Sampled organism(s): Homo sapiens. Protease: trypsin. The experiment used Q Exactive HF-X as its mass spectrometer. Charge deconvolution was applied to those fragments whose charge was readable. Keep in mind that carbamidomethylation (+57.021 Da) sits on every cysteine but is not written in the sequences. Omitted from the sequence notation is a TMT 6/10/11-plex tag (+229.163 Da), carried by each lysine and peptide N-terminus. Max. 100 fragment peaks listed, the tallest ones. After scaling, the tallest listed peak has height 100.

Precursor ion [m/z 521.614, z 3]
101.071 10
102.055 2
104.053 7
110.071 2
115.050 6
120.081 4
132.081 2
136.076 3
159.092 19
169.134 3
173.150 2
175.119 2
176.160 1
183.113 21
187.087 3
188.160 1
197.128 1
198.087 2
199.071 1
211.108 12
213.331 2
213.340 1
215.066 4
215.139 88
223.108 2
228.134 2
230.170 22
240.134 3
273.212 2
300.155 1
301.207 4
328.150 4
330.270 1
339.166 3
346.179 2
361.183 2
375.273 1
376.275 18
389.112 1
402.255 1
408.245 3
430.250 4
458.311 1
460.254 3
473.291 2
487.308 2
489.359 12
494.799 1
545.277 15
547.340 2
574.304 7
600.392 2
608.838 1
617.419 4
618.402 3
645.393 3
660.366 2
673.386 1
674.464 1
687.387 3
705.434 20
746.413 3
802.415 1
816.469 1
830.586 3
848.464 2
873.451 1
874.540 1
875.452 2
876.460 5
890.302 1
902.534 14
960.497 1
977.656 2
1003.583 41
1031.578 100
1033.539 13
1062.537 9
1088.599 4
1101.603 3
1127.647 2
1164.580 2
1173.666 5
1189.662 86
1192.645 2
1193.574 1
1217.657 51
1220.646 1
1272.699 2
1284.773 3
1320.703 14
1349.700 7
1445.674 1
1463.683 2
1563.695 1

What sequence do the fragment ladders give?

Neutral precursor mass: 1561.820 Da, from m/z 521.614 at charge 3+.

b fragments, read from the N-terminus, starting with one proton (1.007):
b1 301.207: +300.200 = A with the terminal +229.16
b2 430.250: +129.043 = E
b3 545.277: +115.027 = D
b4 902.534: +357.257 = K(+229.16)
b5 1031.578: +129.044 = E
b6 1217.657: +186.079 = W
Going from the last b ion to the whole peptide (MH+ minus water): 327.16 = a gap that this step does not resolve

Sequence with mass gaps: AEDKEW<gap 327.16>.

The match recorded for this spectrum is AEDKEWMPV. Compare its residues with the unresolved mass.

327.16: MPV, 327.162 by calculation
Peptide mass: 1561.822 Da (calculated).

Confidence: 99%
Explained peaks: Imm-E at 102.055 | Imm-M at 104.053 | Imm-W at 159.092 | y2-H2O at 197.128 | y2 at 215.139 | whole tag at 230.170 | a1 at 273.212 | b1 at 301.207 | y3 at 346.179 | a2 at 402.255 | b2 at 430.250 | internal-DK at 473.291 | internal-KE at 487.308 | b3 at 545.277 | internal-KEW at 673.386 | a4 at 874.540 | b4 at 902.534 | a5 at 1003.583 | b5 at 1031.578 | a6 at 1189.662 | b6 at 1217.657